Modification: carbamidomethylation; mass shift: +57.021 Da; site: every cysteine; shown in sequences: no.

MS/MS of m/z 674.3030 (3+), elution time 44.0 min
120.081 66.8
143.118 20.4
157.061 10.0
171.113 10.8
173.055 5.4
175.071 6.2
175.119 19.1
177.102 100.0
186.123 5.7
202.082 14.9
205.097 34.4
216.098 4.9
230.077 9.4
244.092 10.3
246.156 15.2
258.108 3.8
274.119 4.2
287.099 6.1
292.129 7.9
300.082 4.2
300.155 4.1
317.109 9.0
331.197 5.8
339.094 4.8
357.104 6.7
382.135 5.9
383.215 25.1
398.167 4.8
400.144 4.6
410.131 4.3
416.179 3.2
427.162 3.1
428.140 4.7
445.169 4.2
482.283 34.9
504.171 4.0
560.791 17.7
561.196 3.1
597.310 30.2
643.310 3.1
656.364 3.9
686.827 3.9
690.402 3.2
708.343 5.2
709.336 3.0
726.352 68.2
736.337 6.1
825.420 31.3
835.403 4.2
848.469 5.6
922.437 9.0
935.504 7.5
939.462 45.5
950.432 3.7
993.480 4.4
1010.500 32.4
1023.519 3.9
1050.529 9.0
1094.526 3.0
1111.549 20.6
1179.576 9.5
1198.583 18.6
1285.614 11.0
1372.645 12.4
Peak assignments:
175.119: y1+
246.156: y2+
383.215: y3+
482.283: y4+
597.310: y5+
726.352: y6+
825.420: y7+
939.462: y8+
1010.500: y9+
1111.549: y10+
1198.583: y11+
1285.614: y12+
643.310: y12++
1372.645: y13+
686.827: y13++
205.097: b2+
292.129: b3+
708.343: y6-H2O+
922.437: y8-NH3+
993.480: y9-NH3+
1094.526: y10-NH3+
274.119: b3-H2O+
504.171: b5-NH3+
561.196: b6-NH3+
177.102: a2+
157.061: internal-SS-H2O
173.055: internal-DG
175.071: internal-SS
202.082: internal-SN
216.098: internal-GAS
230.077: internal-ND
244.092: internal-DGA
287.099: internal-NDG
317.109: internal-SND
120.081: immonium F
Peptide call: GFSNDGASSSTANVEDVHAR
Certainty: 0.99
Modified residues: none
Molecular formula: C81H125N27O34
Monoisotopic mass: 2019.8882 Da
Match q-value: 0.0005
Protein's organism: Homo sapiens
Neutral mass: 2019.887 Da
Specificity: one end was not made by the enzyme
Residues the ladder does not order: G1-F2, N4-A7

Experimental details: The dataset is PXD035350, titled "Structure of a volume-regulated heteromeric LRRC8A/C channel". The study covers Homo sapiens and Mus musculus. Proteins were subjected to digestion with trypsin. Spectrometer: Orbitrap Exploris 480.